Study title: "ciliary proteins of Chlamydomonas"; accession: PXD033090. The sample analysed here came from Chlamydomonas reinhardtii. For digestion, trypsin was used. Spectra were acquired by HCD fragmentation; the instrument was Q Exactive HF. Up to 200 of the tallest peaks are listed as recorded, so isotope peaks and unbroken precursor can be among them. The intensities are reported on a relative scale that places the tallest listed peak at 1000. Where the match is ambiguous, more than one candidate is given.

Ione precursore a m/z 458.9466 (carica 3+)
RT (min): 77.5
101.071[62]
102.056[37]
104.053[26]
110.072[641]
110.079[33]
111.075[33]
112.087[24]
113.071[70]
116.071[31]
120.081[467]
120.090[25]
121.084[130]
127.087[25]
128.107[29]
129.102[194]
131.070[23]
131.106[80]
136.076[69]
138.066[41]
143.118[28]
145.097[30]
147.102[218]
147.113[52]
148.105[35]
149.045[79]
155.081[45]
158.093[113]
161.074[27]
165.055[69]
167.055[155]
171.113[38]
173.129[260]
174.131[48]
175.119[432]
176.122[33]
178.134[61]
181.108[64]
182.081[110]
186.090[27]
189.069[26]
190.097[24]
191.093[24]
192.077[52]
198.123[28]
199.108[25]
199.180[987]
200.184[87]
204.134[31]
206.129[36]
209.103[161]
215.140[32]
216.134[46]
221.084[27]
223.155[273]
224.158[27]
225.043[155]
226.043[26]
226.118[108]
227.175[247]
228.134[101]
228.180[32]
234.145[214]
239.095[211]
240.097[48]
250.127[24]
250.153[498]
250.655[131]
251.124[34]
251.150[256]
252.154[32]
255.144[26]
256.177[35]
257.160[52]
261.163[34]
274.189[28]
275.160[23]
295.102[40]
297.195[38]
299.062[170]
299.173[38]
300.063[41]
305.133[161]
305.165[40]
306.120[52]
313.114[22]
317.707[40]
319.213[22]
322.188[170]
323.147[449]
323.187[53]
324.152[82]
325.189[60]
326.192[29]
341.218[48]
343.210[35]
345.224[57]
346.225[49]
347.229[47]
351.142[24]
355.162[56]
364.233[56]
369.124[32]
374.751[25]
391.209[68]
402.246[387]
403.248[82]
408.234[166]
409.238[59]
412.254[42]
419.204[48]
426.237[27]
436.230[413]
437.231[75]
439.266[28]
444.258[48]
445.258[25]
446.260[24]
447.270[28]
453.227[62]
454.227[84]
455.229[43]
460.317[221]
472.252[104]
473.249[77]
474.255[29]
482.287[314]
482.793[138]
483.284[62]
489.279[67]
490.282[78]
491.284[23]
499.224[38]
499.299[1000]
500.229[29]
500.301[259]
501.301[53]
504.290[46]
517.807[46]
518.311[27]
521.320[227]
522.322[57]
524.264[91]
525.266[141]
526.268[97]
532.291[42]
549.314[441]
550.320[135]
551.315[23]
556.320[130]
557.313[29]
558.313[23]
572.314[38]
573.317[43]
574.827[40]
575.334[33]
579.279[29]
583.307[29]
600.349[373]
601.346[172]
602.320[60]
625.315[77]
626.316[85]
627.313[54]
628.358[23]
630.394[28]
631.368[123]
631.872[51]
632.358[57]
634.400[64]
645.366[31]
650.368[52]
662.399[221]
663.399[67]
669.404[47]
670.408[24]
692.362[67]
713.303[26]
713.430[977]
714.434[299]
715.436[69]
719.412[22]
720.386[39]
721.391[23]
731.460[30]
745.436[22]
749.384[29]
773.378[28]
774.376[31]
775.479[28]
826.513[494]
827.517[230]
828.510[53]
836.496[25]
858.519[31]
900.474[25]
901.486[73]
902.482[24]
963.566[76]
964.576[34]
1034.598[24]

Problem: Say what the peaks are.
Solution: 175.119 is y(1), 274.189 is y(2), 345.224 is y(3), 402.246 is y(4), 499.299 is y(5), 250.153 is y(5)^2, 600.349 is y(6), 713.430 is y(7), 826.513 is y(8), 963.566 is y(9), 482.287 is y(9)^2, 517.807 is y(10)^2, 574.827 is y(11)^2, 631.368 is y(12)^2, 227.175 is b(2), 341.218 is b(3), 412.254 is b(4), 549.314 is b(5), 275.160 is b(5)^2, 662.399 is b(6), 775.479 is b(7), 158.093 is y(1)-NH3, 257.160 is y(2)-NH3, 532.291 is b(5)-NH3, 645.366 is b(6)-NH3, 323.187 is b(6)-NH3^2, 858.519 is b(8)-H2O, 199.180 is a(2), 521.320 is a(5), 634.400 is a(6), 127.087 is internal-PG-CO, 143.118 is internal-AV-CO, 155.081 is internal-PG, 171.113 is internal-AV, 181.108 is internal-AH-CO, 199.108 is internal-TP, 209.103 is internal-AH, 215.140 is internal-IT, 223.155 is internal-HI-CO, 226.118 is internal-PGA, 228.134 is internal-LN, 251.150 is internal-HI, 299.173 is internal-LNA, 323.147 is internal-NAH, 325.189 is internal-PGAV, 364.233 is internal-HII, 436.230 is internal-LNAH, 110.072 is imm H, 112.087 is imm R-NH3, 111.075 is imm H 13C, 176.122 is y(1) 13C, 200.184 is a(2) 13C, 224.158 is internal-HI-CO 13C, 228.180 is b(2) 13C, 250.655 is y(5)^2 13C, 252.154 is internal-HI 13C, 324.152 is internal-NAH 13C, 326.192 is internal-PGAV 13C, 403.248 is y(4) 13C, 437.231 is internal-LNAH 13C, 482.793 is y(9)^2 13C, 500.301 is y(5) 13C, 501.301 is y(5) 13C2, 518.311 is y(10)^2 13C, 522.322 is a(5) 13C, 550.320 is b(5) 13C, 575.334 is y(11)^2 13C, 631.872 is y(12)^2 13C, 663.399 is b(6) 13C, 714.434 is y(7) 13C, 715.436 is y(7) 13C2, 827.517 is y(8) 13C, 964.576 is y(9) 13C

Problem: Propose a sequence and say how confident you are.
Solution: ILNAHIITPGAVR
Confidence in the match: 99%
Further peaks fit a co-eluting peptide: RVSEQFTAMFR, 3+, precursor 457.90. Ions: 256.177 is b(2), 322.188 is y(2), 343.210 is b(3), 453.227 is y(3), 472.252 is b(4), 524.264 is y(4), 625.315 is y(5)